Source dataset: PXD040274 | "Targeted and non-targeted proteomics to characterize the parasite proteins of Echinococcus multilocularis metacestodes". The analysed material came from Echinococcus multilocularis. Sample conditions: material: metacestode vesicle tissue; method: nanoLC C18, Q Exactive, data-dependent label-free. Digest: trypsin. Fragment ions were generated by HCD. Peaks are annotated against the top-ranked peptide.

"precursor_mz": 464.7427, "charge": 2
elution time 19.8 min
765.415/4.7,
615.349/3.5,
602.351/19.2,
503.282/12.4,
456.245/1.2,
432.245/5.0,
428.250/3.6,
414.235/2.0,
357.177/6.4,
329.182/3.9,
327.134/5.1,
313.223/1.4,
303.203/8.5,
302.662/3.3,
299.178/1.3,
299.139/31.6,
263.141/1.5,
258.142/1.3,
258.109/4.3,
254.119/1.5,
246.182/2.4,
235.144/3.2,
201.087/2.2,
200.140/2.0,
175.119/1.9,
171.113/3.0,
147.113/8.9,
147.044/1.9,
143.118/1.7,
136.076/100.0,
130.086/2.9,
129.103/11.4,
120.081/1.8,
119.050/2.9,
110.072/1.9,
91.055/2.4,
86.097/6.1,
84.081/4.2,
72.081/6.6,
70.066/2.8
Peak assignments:
y1 +K	147.113
y2 +V	246.182
y3 +G	303.203
y4 +E	432.245
y5 +A	503.282
y6 +V	602.351
y7 +Y	765.415
b2 +YY	327.134
y1-H2O	129.103
y1-NH3	130.086
y4-H2O	414.235
a2	299.139
int VA-CO	143.118
int VA	171.113
int AE	201.087
int YV-CO	235.144
int AEG	258.109
int YV	263.141
int VAEG	357.177
imm. V	72.081
imm. K-NH3	84.081
imm. Y	136.076
Suggested sequence: YYVAEGVK 99%
PTMs: none; Formula: C44H65N9O13; Error: +0.7 ppm; Bonds covered: 7 of 7; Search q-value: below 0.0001; From protein: Armadillo type fold (EmuJ_000222600, A0A087W110)